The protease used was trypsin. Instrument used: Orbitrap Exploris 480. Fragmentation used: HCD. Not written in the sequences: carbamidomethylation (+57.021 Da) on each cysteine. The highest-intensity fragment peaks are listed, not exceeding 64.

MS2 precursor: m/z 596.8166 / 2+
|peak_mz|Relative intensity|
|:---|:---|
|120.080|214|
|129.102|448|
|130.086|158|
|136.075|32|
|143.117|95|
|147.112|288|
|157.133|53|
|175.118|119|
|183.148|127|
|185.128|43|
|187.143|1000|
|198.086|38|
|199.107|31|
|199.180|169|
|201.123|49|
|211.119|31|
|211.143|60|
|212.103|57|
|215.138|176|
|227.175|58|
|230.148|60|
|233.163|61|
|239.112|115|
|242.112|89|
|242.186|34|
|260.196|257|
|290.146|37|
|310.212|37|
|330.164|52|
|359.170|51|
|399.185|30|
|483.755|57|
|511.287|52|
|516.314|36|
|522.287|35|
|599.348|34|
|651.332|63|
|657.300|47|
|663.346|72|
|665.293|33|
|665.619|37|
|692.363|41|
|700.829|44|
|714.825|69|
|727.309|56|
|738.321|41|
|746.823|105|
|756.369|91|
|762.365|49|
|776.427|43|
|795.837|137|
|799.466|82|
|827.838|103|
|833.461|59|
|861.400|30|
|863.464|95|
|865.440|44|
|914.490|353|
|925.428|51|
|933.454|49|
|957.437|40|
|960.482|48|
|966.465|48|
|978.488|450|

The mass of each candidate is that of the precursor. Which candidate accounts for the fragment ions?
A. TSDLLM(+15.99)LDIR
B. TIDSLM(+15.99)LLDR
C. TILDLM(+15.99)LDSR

B

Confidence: 99%
Peak annotations:
175.12 y1
290.15 y2
516.31 y4
663.35 y5
776.43 y6
863.46 y7
978.49 y8
215.14 b2
330.16 b3
599.35 y5-CH4SO
799.47 y7-CH4SO
914.49 y8-CH4SO
960.48 y8-H2O
399.19 b4-H2O
187.14 a2